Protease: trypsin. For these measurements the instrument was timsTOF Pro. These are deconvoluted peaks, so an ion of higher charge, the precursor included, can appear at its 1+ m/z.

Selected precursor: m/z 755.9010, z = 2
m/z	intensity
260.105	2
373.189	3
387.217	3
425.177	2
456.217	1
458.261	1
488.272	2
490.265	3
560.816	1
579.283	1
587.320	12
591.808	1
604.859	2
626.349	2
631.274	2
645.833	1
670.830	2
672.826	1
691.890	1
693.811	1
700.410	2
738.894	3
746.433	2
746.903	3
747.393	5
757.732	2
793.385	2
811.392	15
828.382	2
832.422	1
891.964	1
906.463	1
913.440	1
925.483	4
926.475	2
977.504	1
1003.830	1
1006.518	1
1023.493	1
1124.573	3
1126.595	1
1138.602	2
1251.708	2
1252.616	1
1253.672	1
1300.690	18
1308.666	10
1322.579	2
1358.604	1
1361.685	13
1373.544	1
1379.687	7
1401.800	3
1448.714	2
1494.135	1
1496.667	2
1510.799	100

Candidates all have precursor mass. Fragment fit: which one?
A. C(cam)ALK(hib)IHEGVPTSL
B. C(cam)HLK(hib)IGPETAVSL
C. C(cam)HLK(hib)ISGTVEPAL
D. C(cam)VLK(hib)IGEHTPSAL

Option D: C(cam)VLK(hib)IGEHTPSAL.

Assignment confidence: high
What each peak is: 260.105 b2+ | 373.189 b3+ | 387.217 y4+ | 425.177 internal-GEHT | 488.272 y5+ | 587.320 b4+ | 626.349 y11++ | 645.833 b11-H2O++ | 700.410 b5+ | 746.903 precursor-H2O++ | 747.393 precursor-NH3++ | 793.385 y8-H2O+ | 811.392 y8+ | 906.463 y9-H2O+ | 1006.518 b8-NH3+ | 1124.573 b9+ | 1138.602 y10+ | 1251.708 y11+ | 1308.666 b11+ | 1361.685 b12-H2O+ | 1379.687 b12+